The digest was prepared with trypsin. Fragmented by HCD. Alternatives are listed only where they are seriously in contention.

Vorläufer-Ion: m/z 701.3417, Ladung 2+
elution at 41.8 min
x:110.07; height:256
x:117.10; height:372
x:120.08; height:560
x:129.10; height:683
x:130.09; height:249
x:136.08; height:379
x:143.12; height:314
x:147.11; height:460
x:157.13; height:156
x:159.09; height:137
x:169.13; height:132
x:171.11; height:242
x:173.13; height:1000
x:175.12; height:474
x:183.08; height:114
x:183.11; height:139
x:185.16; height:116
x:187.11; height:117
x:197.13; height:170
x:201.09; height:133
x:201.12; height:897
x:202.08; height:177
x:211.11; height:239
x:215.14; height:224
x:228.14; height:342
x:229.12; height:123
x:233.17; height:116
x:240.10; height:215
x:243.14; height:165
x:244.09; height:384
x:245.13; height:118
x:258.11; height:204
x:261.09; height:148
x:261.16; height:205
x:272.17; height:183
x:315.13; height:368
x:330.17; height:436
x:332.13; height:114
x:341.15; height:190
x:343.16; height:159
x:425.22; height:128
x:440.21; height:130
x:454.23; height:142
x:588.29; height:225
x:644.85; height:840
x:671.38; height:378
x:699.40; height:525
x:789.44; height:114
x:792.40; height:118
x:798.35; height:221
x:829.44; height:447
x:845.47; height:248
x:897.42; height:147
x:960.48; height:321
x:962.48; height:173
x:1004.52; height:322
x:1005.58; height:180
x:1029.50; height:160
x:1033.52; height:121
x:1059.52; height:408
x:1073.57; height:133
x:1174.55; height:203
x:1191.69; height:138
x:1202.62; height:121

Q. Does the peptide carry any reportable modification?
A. No, none.

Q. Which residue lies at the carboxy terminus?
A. K = lysine.

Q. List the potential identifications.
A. VQDPSSTVYFMK
ID confidence: 99%

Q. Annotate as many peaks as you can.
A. {"147.11": "y1", "425.22": "y3", "588.29": "y4", "962.48": "y8", "1059.52": "y9", "1174.55": "y10", "228.14": "b2", "343.16": "b3", "440.21": "b4", "129.10": "y1-H2O", "130.09": "y1-NH3", "211.11": "b2-NH3", "341.15": "int(QDP)", "120.08": "imm F", "136.08": "imm Y"}

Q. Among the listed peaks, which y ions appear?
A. y1, y3, y4, y8, y9 and y10.

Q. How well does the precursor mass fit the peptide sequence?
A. The error is +3.0 ppm relative to the theoretical m/z of 701.3396.

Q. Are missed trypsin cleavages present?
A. The peptide contains none.